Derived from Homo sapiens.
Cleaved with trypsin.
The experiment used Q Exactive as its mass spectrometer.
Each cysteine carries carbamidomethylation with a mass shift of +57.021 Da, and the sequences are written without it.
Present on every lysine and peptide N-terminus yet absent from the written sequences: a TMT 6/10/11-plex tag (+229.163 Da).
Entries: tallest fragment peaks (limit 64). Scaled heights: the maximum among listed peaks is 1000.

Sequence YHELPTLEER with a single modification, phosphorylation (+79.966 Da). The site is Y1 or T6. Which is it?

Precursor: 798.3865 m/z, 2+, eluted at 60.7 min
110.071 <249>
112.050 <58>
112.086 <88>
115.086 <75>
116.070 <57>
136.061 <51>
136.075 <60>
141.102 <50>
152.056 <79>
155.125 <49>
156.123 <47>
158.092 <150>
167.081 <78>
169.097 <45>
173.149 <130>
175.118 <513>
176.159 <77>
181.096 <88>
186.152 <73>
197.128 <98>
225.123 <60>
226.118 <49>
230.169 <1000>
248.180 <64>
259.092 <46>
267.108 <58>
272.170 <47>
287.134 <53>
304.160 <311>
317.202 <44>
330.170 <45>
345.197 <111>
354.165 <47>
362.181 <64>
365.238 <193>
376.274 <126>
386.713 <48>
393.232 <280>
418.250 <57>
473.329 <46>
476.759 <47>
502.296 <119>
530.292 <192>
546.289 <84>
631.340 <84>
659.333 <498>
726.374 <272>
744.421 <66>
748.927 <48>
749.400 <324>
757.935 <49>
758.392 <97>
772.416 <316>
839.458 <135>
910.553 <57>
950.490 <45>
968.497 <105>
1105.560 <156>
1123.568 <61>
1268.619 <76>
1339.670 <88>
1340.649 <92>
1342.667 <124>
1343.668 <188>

The site that agrees with b1 at 393.232, b3 at 659.333 and b4 at 772.416 is T6 and not Y1. Result: site T6, YHELPT[Phospho]LEER.

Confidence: 99%
Fragment ions:
| m/z | ion |
|---|---|
| 230.169 | intact tag |
| 175.118 | y1 |
| 659.333 | b3 |
| 749.400 | p-98(2+) |
| 772.416 | b4 |
| 304.160 | y2 |
| 393.232 | b1 |
| 726.374 | y6-98 |
| 110.071 | H immonium |
| 365.238 | a1 |
| 530.292 | b2 |
| 1105.560 | y9-98 |
| 158.092 | y1-17 |
| 839.458 | y7-98 |
| 502.296 | a2 |
| 968.497 | y8-98 |
| 112.086 | R-17 immonium |
| 631.340 | a3 |
| 546.289 | y4 |
| 744.421 | a4 |
| 136.075 | Y immonium |
| 267.108 | int. HE |
| 287.134 | y2-17 |
| 476.759 | b6-98(2+) |
| 259.092 | int. EE |